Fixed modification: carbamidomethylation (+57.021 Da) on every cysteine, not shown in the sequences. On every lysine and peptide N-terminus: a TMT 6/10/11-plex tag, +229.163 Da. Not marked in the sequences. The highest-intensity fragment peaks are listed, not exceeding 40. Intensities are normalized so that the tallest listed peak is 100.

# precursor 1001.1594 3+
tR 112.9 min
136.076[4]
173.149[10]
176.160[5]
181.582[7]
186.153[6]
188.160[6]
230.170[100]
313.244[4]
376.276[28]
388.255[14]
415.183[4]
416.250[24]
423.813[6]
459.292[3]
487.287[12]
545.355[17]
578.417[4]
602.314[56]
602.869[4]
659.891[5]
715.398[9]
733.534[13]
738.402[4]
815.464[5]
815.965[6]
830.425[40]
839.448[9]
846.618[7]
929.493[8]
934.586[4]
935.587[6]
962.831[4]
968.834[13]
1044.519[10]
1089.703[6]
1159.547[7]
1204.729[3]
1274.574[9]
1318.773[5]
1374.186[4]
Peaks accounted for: 230.170 tag ion, 376.276 y1, 388.255 a1, 415.183 int(ADID), 416.250 b1, 423.813 y3²⁺, 459.292 a2, 487.287 b2, 545.355 y5²⁺, 602.314 b3, 602.869 y6²⁺, 659.891 y7²⁺, 715.398 b4, 733.534 y2, 815.464 y10-H3PO4²⁺, 815.965 y10-H3PO4²⁺+i, 830.425 b5, 846.618 y3, 929.493 b6, 1044.519 b7, 1089.703 y5, 1159.547 b8, 1204.729 y6, 1274.574 b9, 1318.773 y7
Peptide call: WADIDVDDDES[+79.9663]INDNEIKK
Chance of being right: 0.99
Calculated monoisotopic mass: 3000.4574 Da
Share of listed intensity explained: 82%
Backbone bonds with an ion: 15 of 18
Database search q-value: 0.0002
Source protein: Eukaryotic translation initiation factor 3 subunit G (PF3D7_0815600, Q8IAZ3)
Location: 8-26
Protein's organism: Plasmodium falciparum
Neutral mass: 3000.456 Da
Order taken from the database: E10-I12, N15-E16

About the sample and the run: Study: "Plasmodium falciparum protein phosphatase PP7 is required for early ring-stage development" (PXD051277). Species of origin: Plasmodium falciparum 3D7. Conditions of this sample: strain: 3D7 DiCre PP7-HA:loxP; material: schizonts (saponin-lysed parasite pellet); medium: RPMI 1640 with Albumax II in human erythrocytes; extract: SMOAC phosphopeptide enrichment, basic reversed-phase fractionation; tmt channels: vehicle (DMSO) vs rapamycin-induced PP7 disruption, 5 each; fraction: fraction 4. Protein cleavage by trypsin. The fragmentation method was HCD, and the measurements were made on Orbitrap Eclipse.